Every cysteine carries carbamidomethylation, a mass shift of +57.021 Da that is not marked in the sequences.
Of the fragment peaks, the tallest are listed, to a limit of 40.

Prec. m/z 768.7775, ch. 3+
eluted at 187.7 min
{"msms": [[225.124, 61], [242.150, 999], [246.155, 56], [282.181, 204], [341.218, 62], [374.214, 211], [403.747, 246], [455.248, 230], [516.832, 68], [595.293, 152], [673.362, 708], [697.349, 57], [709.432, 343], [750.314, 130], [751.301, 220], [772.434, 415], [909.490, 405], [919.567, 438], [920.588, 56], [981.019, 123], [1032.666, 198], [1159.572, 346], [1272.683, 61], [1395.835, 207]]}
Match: LRISPAAPLILSYHVALDQAR, probability 99%
Modified residues: none | Molecular formula: C105H174N30O28 | Calculated mass: 2303.3114 Da | Error: -0.3 ppm | Explained intensity: 59% | Backbone bonds with an ion: 9 of 20 | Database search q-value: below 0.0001 | Species: Pseudomonas putida | Neutral mass: 2303.311 Da
Peak annotations: y2 at 246.155, y3 at 374.214, y6 at 673.362, y7 at 772.434, y8 at 909.490, y8++ at 455.248, b7 at 709.432, b8++ at 403.747, b9 at 919.567, b10++ at 516.832, b13 at 1395.835, internal-APL at 282.181

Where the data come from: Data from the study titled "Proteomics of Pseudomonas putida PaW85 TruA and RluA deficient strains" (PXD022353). Sample organism: Pseudomonas putida KT2440. Conditions of this sample: strain: PaW85 (KT2440 isogenic); material: whole cells; genotype: rluA deletion; medium: M9 glucose + casamino acids; time: mid-log phase. For digestion, trypsin was used. Instrument | LTQ Orbitrap XL.